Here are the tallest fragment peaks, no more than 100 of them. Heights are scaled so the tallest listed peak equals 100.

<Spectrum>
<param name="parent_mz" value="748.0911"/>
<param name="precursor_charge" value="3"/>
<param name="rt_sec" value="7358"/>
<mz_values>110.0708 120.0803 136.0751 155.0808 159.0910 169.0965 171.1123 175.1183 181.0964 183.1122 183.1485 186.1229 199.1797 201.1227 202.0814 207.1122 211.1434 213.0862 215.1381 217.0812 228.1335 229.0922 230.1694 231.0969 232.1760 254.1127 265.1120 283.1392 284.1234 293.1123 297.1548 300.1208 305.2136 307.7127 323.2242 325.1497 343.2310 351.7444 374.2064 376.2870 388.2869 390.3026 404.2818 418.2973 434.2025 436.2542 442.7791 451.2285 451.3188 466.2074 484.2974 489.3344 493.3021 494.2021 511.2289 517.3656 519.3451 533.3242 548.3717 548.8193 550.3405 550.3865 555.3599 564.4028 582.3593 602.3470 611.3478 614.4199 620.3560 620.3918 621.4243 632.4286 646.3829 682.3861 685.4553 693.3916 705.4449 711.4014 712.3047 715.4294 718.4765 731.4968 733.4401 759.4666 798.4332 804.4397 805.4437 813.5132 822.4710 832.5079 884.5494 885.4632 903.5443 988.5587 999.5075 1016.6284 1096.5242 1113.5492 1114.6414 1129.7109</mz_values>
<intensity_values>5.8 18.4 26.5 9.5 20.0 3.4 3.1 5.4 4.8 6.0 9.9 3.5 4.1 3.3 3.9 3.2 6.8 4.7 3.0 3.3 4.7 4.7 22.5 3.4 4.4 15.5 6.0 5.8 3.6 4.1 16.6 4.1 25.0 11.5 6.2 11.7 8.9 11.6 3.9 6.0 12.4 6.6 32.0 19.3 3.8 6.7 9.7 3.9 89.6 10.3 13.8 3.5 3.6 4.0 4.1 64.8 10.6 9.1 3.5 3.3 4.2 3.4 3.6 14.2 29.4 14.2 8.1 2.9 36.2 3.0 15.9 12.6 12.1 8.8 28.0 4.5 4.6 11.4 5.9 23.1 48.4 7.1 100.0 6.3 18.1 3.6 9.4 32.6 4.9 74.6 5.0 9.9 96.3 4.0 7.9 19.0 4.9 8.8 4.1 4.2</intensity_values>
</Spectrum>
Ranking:
1. [+304.2071]-VESLVALLNNSSEMK[+304.2071] (0.99)
Monoisotopic mass: 2241.2536 Da; Error: -0.9 ppm; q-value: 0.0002; Order not shown by the fragments: none
Ion assignments: 451.32: y1 | 582.36: y2 | 711.40: y3 | 798.43: y4 | 885.46: y5 | 999.51: y6 | 1113.55: y7 | 404.28: b1 | 533.32: b2 | 620.36: b3 | 733.44: b4 | 832.51: b5 | 903.54: b6 | 1016.63: b7 | 1129.71: b8 | 693.39: y3-H2O | 1096.52: y7-NH3 | 602.35: b3-H2O | 715.43: b4-H2O | 376.29: a1 | 705.44: a4 | 171.11: int VA | 183.11: int SL-H2O | 201.12: int SL | 202.08: int NS | 217.08: int ES | 228.13: int LN | 229.09: int NN | 305.21: tag ion

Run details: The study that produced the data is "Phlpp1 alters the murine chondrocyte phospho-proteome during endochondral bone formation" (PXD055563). Organism of origin: Mus musculus. Experimental condition: material: chondrocytes; extract: total protein (unenriched); fraction: 09. The peptides result from digestion with trypsin. Run on Orbitrap Fusion Lumos.